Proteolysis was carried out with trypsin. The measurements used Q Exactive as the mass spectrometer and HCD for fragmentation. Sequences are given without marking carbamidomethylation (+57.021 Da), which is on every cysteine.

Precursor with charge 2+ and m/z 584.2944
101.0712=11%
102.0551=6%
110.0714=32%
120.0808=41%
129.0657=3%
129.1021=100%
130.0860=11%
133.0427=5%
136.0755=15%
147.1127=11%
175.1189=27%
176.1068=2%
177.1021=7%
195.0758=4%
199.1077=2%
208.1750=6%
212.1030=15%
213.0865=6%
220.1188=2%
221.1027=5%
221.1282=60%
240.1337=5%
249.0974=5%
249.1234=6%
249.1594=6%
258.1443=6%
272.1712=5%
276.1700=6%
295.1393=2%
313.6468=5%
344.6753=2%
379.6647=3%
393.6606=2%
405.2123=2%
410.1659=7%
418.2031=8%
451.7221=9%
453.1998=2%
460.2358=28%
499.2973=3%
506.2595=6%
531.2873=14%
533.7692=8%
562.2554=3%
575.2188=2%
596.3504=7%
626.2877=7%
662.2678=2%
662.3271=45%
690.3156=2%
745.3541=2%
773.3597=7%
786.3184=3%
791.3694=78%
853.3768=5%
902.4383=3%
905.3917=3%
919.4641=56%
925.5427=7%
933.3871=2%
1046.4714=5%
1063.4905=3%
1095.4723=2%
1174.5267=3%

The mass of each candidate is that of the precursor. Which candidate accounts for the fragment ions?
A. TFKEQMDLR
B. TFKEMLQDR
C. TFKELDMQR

Which one? B, TFKEMLQDR.

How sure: very strong
Annotated peaks: 101.0712 = imm(Q), 102.0551 = imm(E), 120.0808 = imm(F), 175.1189 = y1, 221.1282 = a2, 240.1337 = internal KE-H2O, 249.1234 = b2, 258.1443 = internal KE, 276.1700 = internal FK, 405.2123 = internal FKE, 418.2031 = y3, 451.7221 = y7-NH3²⁺, 460.2358 = y7²⁺, 506.2595 = b4, 531.2873 = y4, 533.7692 = y8²⁺, 662.3271 = y5, 773.3597 = y6-H2O, 791.3694 = y6, 902.4383 = y7-NH3, 919.4641 = y7